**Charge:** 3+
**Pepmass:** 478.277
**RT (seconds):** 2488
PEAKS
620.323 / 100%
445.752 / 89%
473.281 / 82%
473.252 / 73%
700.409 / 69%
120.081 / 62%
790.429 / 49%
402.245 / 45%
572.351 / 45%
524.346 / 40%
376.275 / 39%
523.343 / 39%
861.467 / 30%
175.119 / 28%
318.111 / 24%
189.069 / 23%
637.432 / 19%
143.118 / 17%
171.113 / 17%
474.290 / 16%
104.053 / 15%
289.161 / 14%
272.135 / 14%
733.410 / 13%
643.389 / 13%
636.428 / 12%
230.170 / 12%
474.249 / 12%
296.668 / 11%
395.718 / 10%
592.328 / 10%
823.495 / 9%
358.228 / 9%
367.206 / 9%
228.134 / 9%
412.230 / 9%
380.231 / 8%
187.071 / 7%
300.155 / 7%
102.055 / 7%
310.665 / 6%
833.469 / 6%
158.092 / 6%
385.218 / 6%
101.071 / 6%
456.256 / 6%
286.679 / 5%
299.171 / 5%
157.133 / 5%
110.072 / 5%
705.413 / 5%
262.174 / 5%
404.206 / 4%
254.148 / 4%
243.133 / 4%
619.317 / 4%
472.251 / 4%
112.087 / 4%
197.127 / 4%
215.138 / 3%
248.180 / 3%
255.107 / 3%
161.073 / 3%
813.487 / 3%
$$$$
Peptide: (tmt)-QDFLGAVALNR (very strong, 99%)
Mods: a TMT 6/10/11-plex tag on the N-terminus | Molecular formula: C61[13C]4H106N17[15N]O18 | Calculated monoisotopic mass: 1431.8037 Da | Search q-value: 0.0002 | Protein: Fumarate reductase iron-sulfur subunit (DQK91_19495, A0A6P1ZFC1) | Position in protein: 167-177 | Species: Oceanidesulfovibrio marinus | Precursor neutral mass: 1431.809 Da | Stretches of unproven order: none
Explained peaks:
- b3, 620.323
- y4, 473.281
- b2, 473.252
- y7, 700.409
- imm(F), 120.081
- b5, 790.429
- y3, 402.245
- y5, 572.351
- b6, 861.467
- y1, 175.119
- int LG-CO, 143.118
- int LG, 171.113
- y2, 289.161
- y2-NH3, 272.135
- b4, 733.410
- y6, 643.389
- whole tag, 230.170
- a3, 592.328
- b1, 358.228
- int LN, 228.134
- a6, 833.469
- y1-NH3, 158.092
- y3-NH3, 385.218
- imm(Q), 101.071
- y4-NH3, 456.256
- y5²⁺, 286.679
- int ALN, 299.171
- a4, 705.413
- imm(R-NH3), 112.087
- y8, 813.487

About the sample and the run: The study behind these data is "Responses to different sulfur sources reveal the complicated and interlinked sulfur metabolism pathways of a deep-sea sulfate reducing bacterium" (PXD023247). The sample was sourced from Oceanidesulfovibrio marinus. Sample details: run type: fraction series; strain: CS1; material: cells. Proteolysis: trypsin. Mass spectrometer Q Exactive Plus, fragmentation HCD.